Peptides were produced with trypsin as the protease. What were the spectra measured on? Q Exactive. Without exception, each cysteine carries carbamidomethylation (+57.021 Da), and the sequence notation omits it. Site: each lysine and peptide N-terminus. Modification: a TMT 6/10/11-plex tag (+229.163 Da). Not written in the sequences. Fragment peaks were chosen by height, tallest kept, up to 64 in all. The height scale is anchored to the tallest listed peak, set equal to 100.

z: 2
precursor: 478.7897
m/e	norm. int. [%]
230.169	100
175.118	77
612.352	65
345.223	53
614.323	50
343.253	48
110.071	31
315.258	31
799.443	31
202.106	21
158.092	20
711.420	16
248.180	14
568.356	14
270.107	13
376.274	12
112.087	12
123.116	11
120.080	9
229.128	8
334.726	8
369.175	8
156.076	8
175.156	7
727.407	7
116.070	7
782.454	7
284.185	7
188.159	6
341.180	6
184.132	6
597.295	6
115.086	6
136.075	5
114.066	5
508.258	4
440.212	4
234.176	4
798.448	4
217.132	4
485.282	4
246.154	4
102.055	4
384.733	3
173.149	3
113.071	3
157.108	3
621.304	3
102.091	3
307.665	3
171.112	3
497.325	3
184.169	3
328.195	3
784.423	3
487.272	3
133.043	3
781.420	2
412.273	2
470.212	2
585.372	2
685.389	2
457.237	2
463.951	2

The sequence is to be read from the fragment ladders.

With a charge of 2+, the precursor at m/z 478.7897 amounts to 955.565 Da as a neutral molecule.

Start at 19.018 (water plus a proton) and follow the y series from the C-terminus:
y1 175.118: +156.100 = R
y2 246.154: +71.036 = A
y3 345.223: +99.069 = V
y? 614.323: +269.100 = a gap (residues unknown)
Last y -> MH+ (whole peptide): 342.25 = L/I with the terminal +229.16

Reading from the N-terminal end, the b series starts at a proton (1.007):
b1 343.253: +342.246 = L/I with the terminal +229.16
b3 497.325: +154.072 = possibly G + P (order not shown)
b4 612.352: +115.027 = D
b5 711.420: +99.068 = V
b6 782.454: +71.034 = A
Beyond the last b ion, up to the whole peptide (MH+, less water): 156.11 = R

Putting the steps together: L[154.072 Da]DVAR. This is not a full sequence. L is written for L/I.

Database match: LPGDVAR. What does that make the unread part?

154.072 = PG (calculated 154.074)
Calculated mass 955.565 Da; observed 955.565 Da.

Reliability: fairly high, 85%
Annotated peaks:
230.169 cleaved tag
175.118 y1
612.352 b4
345.223 y3
614.323 y6
343.253 b1
315.258 a1
158.092 y1-NH3
711.420 b5
270.107 PGD internal
112.087 immonium R-NH3
229.128 y2-NH3
369.175 PGDV internal
782.454 b6
597.295 y6-NH3
440.212 PGDVA internal
246.154 y2
157.108 y1-H2O
307.665 y6 2+
171.112 VA internal
497.325 b3
328.195 y3-NH3